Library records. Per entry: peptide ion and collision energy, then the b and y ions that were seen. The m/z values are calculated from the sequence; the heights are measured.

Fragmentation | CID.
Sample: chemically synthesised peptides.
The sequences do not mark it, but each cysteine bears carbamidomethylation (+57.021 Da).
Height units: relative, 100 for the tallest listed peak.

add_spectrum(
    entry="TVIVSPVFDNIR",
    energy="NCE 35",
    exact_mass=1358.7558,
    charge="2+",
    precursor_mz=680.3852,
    m_z=[201.123, 288.203, 314.207, 382.208, 402.246, 413.276, 430.735, 474.251, 500.308, 517.273, 523.785, 580.327, 597.361, 629.861, 664.341, 696.429, 763.410, 843.497, 860.462, 947.495, 958.524, 1046.563, 1072.567, 1159.647, 1185.651],
    int=[7, 1, 24, 1, 3, 22, 4, 8, 27, 5, 2, 76, 1, 1, 8, 3, 3, 3, 98, 100, 2, 45, 1, 22, 2],
    label=["b2", "y2", "b3", "y6++", "y3", "b4", "y7++", "y8++", "b5", "y4", "y9++", "y10++", "b6", "y11++", "y5", "b7", "y6", "b8", "y7", "y8", "b9", "y9", "b10", "y10", "b11"]
)

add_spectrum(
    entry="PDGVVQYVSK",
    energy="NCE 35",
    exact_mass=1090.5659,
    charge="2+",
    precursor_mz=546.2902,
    m_z=[213.087, 234.145, 270.108, 312.671, 333.213, 362.205, 369.177, 411.740, 440.250, 468.245, 496.277, 596.304, 624.335, 723.404, 759.367, 822.472, 858.436, 879.493, 945.468, 994.520],
    int=[14, 9, 13, 1, 5, 1, 26, 1, 5, 9, 17, 6, 29, 100, 6, 6, 10, 52, 4, 22],
    label=["b2", "y2", "b3", "y5++", "y3", "y6++", "b4", "y7++", "y8++", "b5", "y4", "b6", "y5", "y6", "b7", "y7", "b8", "y8", "b9", "y9"]
)

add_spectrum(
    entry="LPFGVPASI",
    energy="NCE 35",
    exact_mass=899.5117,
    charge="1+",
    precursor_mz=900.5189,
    m_z=[290.171, 358.213, 387.224, 415.234, 486.292, 514.302, 543.314, 611.355, 682.392, 690.382, 769.424, 787.435],
    int=[1, 2, 54, 8, 56, 100, 2, 2, 18, 5, 24, 13],
    label=["y3", "b3", "y4", "b4", "y5", "b5", "y6", "b6", "b7", "y7", "b8", "y8"]
)